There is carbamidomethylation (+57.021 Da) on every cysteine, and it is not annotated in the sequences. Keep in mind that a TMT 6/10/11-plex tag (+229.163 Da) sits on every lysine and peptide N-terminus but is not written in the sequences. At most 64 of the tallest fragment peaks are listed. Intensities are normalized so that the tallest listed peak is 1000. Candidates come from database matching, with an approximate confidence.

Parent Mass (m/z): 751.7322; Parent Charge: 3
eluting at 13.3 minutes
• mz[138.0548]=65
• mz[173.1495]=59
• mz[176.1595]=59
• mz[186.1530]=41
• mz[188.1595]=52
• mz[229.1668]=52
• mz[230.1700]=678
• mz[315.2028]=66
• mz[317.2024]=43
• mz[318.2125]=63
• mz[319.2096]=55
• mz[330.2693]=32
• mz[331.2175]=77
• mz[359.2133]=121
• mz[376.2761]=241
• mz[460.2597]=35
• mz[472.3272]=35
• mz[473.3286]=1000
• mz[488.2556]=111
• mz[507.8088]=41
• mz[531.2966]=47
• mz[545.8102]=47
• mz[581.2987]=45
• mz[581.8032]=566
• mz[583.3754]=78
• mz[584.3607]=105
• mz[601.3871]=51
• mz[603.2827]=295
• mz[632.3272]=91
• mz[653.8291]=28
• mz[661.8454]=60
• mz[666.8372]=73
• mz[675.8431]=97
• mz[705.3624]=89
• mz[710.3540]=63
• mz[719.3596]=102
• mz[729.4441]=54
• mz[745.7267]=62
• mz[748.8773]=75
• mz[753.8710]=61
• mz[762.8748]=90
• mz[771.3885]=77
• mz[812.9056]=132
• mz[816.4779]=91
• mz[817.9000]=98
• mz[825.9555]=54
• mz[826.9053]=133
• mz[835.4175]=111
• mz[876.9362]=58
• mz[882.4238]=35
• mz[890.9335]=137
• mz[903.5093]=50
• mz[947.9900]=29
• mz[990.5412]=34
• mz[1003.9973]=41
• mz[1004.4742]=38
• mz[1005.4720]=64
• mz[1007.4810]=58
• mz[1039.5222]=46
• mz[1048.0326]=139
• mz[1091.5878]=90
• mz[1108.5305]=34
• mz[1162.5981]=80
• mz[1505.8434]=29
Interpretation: EEDKSDTSSSQQPK
Reliability: 99%
Mods: only the fixed ones
Elemental formula: C85[13C]12H160N21[15N]3O36
Precursor error: +0.3 ppm
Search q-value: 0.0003
Protein match: Protein piccolo (Pclo, Q9JKS6)
Stretches of unproven order: K4-D6
Fragment annotation:
whole tag: 230.1700
a1: 331.2175
b1: 359.2133
y1: 376.2761
a2: 460.2597
y2: 473.3286
b2: 488.2556
b6++: 581.8032
y3-H2O: 583.3754
y3-NH3: 584.3607
y3: 601.3871
b3: 603.2827
b7++: 632.3272
b8-H2O++: 666.8372
b8++: 675.8431
b9-H2O++: 710.3540
b9++: 719.3596
y4: 729.4441
p-H2O+++: 745.7267
b10-H2O++: 753.8710
b10++: 762.8748
y5: 816.4779
b11-H2O++: 817.9000
y11++: 825.9555
b11++: 826.9053
b12-NH3++: 882.4238
b12++: 890.9335
y6: 903.5093
y13++: 947.9900
y7: 990.5412
y8: 1091.5878
b6: 1162.5981

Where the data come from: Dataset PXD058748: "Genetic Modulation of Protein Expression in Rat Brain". Organism: Rattus norvegicus. Protein digestion was performed with trypsin. Instrument and fragmentation method: Orbitrap Fusion, HCD.